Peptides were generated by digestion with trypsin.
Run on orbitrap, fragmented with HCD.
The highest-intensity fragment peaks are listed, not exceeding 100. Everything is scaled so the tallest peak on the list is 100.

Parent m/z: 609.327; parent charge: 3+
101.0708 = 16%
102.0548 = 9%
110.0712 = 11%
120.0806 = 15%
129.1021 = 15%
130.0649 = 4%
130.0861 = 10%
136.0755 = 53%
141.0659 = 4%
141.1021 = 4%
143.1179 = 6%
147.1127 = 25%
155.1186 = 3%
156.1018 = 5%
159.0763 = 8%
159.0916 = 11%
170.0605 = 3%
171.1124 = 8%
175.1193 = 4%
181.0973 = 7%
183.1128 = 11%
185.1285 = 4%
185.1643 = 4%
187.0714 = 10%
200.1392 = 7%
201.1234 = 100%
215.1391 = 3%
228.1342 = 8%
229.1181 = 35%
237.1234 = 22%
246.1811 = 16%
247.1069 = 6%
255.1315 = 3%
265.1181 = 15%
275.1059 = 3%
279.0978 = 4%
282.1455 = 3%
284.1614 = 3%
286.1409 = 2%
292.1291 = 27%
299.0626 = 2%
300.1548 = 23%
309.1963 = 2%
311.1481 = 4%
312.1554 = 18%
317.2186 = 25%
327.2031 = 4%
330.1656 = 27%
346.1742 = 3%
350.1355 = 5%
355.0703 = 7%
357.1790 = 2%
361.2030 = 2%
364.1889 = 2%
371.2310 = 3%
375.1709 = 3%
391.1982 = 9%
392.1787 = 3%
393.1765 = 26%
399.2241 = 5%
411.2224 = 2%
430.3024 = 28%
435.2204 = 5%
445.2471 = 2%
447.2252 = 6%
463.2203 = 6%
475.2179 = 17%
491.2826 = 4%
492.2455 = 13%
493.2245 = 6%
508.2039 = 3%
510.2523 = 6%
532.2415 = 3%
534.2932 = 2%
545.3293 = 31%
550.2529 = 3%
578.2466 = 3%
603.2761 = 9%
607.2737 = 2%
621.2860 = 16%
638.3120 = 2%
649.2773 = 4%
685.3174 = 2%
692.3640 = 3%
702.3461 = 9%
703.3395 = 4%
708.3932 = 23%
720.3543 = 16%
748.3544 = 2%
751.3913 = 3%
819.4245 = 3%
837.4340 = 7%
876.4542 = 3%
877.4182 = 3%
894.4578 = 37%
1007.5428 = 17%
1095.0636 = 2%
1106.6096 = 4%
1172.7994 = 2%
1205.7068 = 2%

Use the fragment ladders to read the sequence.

The precursor, m/z 609.327 with charge state 3+, has neutral mass 1824.959 Da.

y series, read from the C-terminus, beginning at water plus a proton (19.018):
y1 147.1127: +128.0949 = K
y2 246.1811: +99.0684 = V
y3 317.2186: +71.0375 = A
y4 430.3024: +113.0838 = L/I
y5 545.3293: +115.0269 = maybe D
y6 708.3932: +163.0639 = Y
y7 837.4340: +129.0408 = E
y8 894.4578: +57.0238 = G
y9 1007.5428: +113.0850 = L/I
y10 1106.6096: +99.0668 = V
MH+ exceeds the last y ion by 719.36, corresponding to residues not identified by this step

b series read N-terminus first; origin at a proton (1.007):
b2 229.1181: +228.1108 = a gap, perhaps D + L/I, or E + V, or M + P
b3 330.1656: +101.0475 = T
b4 493.2245: +163.0589 = Y
b5 621.2860: +128.0615 = Q
b6 720.3543: +99.0683 = V
b7 819.4245: +99.0702 = V

Combined: {228.1108}TYQVVLGEY{115.0269}LAVK. These steps give only the mass of each gap. Read L as L or I.

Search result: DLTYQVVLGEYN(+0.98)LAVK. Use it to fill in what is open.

The gap of 228.1108 is DL, calculated 228.111.
The gap of 115.0269 is N(+0.98), calculated 115.027.
Whole peptide: calculated 1824.951 Da, measured 1824.959.

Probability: 0.99
Identified fragments: 101.07 imm. Q, 102.05 imm. E, 129.10 y(1)-H2O, 130.09 y(1)-NH3, 136.08 imm. Y, 143.12 LG-CO internal, 147.11 y(1), 159.08 GE-CO internal, 171.11 LG internal, 185.13 LA internal, 187.07 GE internal, 200.14 QV-CO internal, 201.12 a(2), 215.14 LT internal, 228.13 QV internal, 229.12 b(2), 237.12 TY-CO internal, 246.18 y(2), 247.11 TY-H2O internal, 265.12 TY internal, 279.10 YN(+0.98) internal, 282.15 LGE-H2O internal, 292.13 YQ internal, 300.15 LGE internal, 312.16 b(3)-H2O, 317.22 y(3), 327.20 QVV internal, 330.17 b(3), 350.14 GEY internal, 391.20 YQV internal, 392.18 YN(+0.98)L internal, 393.18 TYQ internal, 399.22 VLGE internal, 430.30 y(4), 463.22 LGEY internal, 475.22 b(4)-H2O, 492.25 TYQV internal, 493.22 b(4), 545.33 y(5), 603.28 b(5)-H2O, 621.29 b(5), 692.36 a(6), 702.35 b(6)-H2O, 708.39 y(6), 720.35 b(6), 819.42 b(7), 837.43 y(7), 876.45 y(8)-H2O, 894.46 y(8), 1007.54 y(9), 1106.61 y(10)